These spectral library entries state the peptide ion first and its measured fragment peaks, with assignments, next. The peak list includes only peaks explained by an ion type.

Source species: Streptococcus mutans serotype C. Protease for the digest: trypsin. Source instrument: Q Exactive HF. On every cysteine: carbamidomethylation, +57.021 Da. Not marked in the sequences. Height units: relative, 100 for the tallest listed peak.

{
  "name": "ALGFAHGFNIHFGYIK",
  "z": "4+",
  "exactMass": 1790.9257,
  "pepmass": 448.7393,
  "peak_mz": [129.102, 130.086, 136.076, 147.113, 157.134, 185.128, 242.187, 260.197, 319.141, 342.155, 368.161, 382.710, 413.194, 444.901, 456.202, 480.285, 505.222, 598.311, 627.352, 666.844, 693.856, 764.409, 991.538, 1195.614],
  "intensity": [32, 31, 100, 37, 62, 9, 3, 24, 3, 2, 12, 2, 5, 3, 3, 9, 5, 3, 19, 5, 6, 14, 2, 7],
  "ann": ["y1-H2O", "y1-NH3", "imm Y", "y1", "a2", "b2", "y2-H2O", "y2", "internal GFN", "internal HGF", "internal FGY", "y6++", "internal GFAH", "y11+++", "internal HGFN", "y4", "internal HFGY", "y10++", "y5", "y11++", "y12-NH3++", "y6", "y8", "y10"]
}
Match probability: 0.99

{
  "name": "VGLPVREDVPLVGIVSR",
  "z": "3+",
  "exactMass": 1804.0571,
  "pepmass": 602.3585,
  "peak_mz": [129.102, 143.118, 157.097, 158.092, 169.133, 171.113, 175.119, 183.149, 187.108, 197.129, 211.143, 245.125, 262.150, 270.182, 361.217, 420.769, 474.307, 531.323, 597.299, 630.393, 696.364, 743.473, 759.929, 768.448, 840.535, 853.489, 853.996, 866.473, 965.544, 1147.682, 1175.670],
  "intensity": [33, 6, 3, 3, 4, 11, 30, 31, 5, 4, 22, 5, 5, 6, 14, 13, 6, 100, 16, 70, 20, 20, 5, 44, 37, 12, 15, 90, 59, 5, 20],
  "ann": ["a2", "internal GL-CO", "b2", "y1-NH3", "internal PV-CO", "internal GL", "y1", "internal LP-CO", "internal VS", "internal PV", "internal LP", "y2-NH3", "y2", "b3", "y3", "y8++", "y4", "y5", "internal PVRED", "y6", "internal PVREDV", "y7", "y14-NH3++", "y14++", "y8", "y16++", "y16++ isotope", "b8", "b9", "a11", "b11"]
}
Match probability: 0.99

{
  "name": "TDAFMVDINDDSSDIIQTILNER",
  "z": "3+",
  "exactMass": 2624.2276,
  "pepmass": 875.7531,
  "peak_mz": [215.140, 217.081, 228.134, 230.076, 242.149, 288.117, 318.092, 407.194, 418.204, 435.188, 531.289, 566.225, 644.369, 665.292, 745.420, 780.323, 855.463, 856.458, 873.479, 893.406, 923.454, 986.563],
  "intensity": [6, 25, 8, 7, 11, 39, 10, 10, 33, 12, 75, 9, 37, 22, 93, 9, 20, 22, 100, 9, 9, 66],
  "ann": ["internal TI", "b2", "internal IN", "internal ND", "internal IQ", "b3", "internal DDS", "a4", "y3", "b4", "y4", "b5", "y5", "b6", "y6", "b7", "y7-H2O", "y7-NH3", "y7", "b8", "y16++", "y8"]
}
Match probability: 0.99

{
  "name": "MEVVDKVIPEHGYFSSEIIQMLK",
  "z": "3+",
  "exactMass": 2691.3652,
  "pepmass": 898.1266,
  "peak_mz": [233.094, 260.196, 261.090, 360.156, 364.157, 391.236, 442.263, 501.280, 502.267, 519.297, 574.250, 632.379, 776.893, 801.409, 889.936, 914.497, 961.547, 974.449, 1030.996, 1048.556, 1117.571, 1140.605, 1195.632, 1216.623, 1415.734, 1778.860],
  "intensity": [33, 8, 100, 42, 7, 9, 6, 7, 27, 10, 7, 6, 18, 19, 10, 36, 7, 9, 7, 20, 10, 9, 27, 7, 33, 24],
  "ann": ["a2", "y2", "b2", "b3", "internal PEH", "y3", "internal VVDK", "y4-H2O", "y4-NH3", "y4", "b5", "y5", "y13++", "b7", "y15++", "b8", "y8", "b17++", "b18++", "y9", "y19++", "b10", "y10", "y21++", "y12", "y15"]
}
Match probability: 0.99